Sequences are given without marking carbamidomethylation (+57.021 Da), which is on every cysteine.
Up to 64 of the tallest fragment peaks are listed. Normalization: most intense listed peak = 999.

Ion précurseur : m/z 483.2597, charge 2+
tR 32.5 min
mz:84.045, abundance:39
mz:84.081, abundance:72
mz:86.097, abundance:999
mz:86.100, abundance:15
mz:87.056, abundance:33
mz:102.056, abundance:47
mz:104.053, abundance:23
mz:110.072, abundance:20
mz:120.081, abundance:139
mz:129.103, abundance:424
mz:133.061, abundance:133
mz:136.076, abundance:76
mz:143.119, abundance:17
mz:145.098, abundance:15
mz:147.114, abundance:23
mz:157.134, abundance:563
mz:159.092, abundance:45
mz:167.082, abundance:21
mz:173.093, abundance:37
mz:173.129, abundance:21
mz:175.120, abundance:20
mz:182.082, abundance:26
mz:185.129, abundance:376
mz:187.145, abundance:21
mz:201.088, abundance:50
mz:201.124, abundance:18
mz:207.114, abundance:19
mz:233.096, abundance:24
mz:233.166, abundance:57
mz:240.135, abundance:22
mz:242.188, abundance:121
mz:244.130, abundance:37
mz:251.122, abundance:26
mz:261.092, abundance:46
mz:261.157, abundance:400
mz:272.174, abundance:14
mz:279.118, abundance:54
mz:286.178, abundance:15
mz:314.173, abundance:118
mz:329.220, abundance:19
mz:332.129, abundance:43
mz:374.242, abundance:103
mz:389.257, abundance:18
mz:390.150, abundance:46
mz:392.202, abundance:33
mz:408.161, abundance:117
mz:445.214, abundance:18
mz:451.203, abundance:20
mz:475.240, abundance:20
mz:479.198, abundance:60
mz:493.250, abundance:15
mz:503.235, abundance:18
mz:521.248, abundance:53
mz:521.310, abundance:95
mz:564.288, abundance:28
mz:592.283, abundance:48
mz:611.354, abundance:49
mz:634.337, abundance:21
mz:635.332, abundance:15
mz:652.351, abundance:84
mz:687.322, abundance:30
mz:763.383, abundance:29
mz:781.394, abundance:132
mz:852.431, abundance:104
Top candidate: LAEMFIKN
Confidence: 0.99
Other possibilities: none found
Chemical formula: C44H72N10O12S
Theoretical neutral mass: 964.5052 Da
Mass error: -0.4 ppm
Explained intensity: 80%
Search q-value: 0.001
Termini: one end was not made by the enzyme
Order not fixed by the main ion series: none
Identified fragments: {"84.05": "imm E-H2O", "84.08": "imm K-NH3", "86.10": "imm L/I", "87.06": "imm N", "102.06": "imm E", "104.05": "imm M", "120.08": "imm F", "133.06": "y1+", "157.13": "a2+", "173.09": "internal-AE-CO", "185.13": "b2+", "201.09": "internal-AE", "233.10": "internal-EM-CO", "242.19": "internal-IK", "244.13": "y2-NH3+", "251.12": "internal-MF-CO", "261.09": "internal-EM", "261.16": "y2+", "279.12": "internal-MF", "286.18": "a3+", "314.17": "b3+", "332.13": "internal-AEM", "374.24": "y3+", "389.26": "internal-FIK", "390.15": "internal-EMF-H2O", "392.20": "internal-MFI", "408.16": "internal-EMF", "445.21": "b4+", "479.20": "internal-AEMF", "521.25": "internal-EMFI", "521.31": "y4+", "564.29": "a5+", "592.28": "b5+", "635.33": "y5-NH3+", "652.35": "y5+", "763.38": "y6-H2O+", "781.39": "y6+", "852.43": "y7+"}

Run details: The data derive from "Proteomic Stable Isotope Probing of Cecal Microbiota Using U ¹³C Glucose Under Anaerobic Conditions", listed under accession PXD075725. Recorded for this sample: organism: mouse cecal microbiota; treatment: 100% U-13C glucose labelling; medium: deoxygenated M9 medium with 0.3 g/L sodium thioglycolate; setting: anaerobic incubation. The proteins had been digested by trypsin. How were the spectra acquired? On Orbitrap Fusion Lumos, using HCD.